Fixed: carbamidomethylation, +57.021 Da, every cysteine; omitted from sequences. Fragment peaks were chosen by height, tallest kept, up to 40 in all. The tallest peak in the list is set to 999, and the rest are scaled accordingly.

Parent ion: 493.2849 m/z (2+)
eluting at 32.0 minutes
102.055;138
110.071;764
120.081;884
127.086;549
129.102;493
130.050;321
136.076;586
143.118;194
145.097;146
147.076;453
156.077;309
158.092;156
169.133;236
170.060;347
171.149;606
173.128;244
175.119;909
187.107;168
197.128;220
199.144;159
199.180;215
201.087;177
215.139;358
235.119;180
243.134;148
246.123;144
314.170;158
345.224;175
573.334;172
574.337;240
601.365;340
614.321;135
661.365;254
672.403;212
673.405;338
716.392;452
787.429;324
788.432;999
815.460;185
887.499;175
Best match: VVDVAEVVR - 98%
PTMs: none | Elemental formula: C43H76N12O14 | Calculated mass: 984.5604 Da | Matched intensity: 21% | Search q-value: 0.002 | Protein: Ethylmalonyl-CoA decarboxylase (O3P69_019124, A0AAW0SWK9) | Protein positions: 238-246 | Protein's organism: Scylla paramamosain
What each peak is:
175.119: y1
573.334: y5
672.403: y6
787.429: y7
199.144: b2
314.170: b3
158.092: y1-NH3
171.149: a2
102.055: immonium E

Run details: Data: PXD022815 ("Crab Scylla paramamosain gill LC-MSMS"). The sample comes from Scylla paramamosain. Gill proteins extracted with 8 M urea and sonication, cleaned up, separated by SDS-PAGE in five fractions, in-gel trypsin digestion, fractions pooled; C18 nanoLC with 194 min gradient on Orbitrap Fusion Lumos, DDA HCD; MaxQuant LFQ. Protein digestion was performed with trypsin. Instrument and fragmentation method: Orbitrap Fusion Lumos, HCD.